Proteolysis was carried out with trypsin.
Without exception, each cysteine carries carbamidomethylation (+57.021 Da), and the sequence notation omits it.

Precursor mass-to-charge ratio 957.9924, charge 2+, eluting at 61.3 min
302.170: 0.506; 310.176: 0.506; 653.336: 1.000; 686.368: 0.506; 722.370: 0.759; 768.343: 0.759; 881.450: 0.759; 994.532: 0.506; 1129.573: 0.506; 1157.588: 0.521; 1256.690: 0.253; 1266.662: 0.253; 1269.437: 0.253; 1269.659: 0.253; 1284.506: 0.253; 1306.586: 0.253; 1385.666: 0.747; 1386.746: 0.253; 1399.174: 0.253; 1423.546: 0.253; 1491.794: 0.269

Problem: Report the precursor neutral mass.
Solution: 1913.970 Da, which is the difference m/z − 1.00728 multiplied by 2.

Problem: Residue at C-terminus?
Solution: K, that is, lysine.

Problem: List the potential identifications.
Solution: TLSLDEVYLIDSGAQYK
ID confidence: 0.99

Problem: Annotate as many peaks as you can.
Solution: y2 = 310.18, y6 = 653.34, y7 = 768.34, y8 = 881.45, y9 = 994.53, y10 = 1157.59, y11 = 1256.69, y12 = 1385.67, b3 = 302.17, b10-H2O = 1129.57

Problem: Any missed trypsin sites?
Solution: None were missed.

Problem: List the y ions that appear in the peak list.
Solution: y2, y6, y7, y8, y9, y10, y11 and y12.

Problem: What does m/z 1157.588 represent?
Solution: The ion y10 gives the peak at m/z 1157.588; it corresponds to the last 10 residues (YLIDSGAQYK), charge 1+.

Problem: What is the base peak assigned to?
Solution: The ion observed at m/z 653.336 is y6. It represents the last 6 residues (SGAQYK), charge 1+.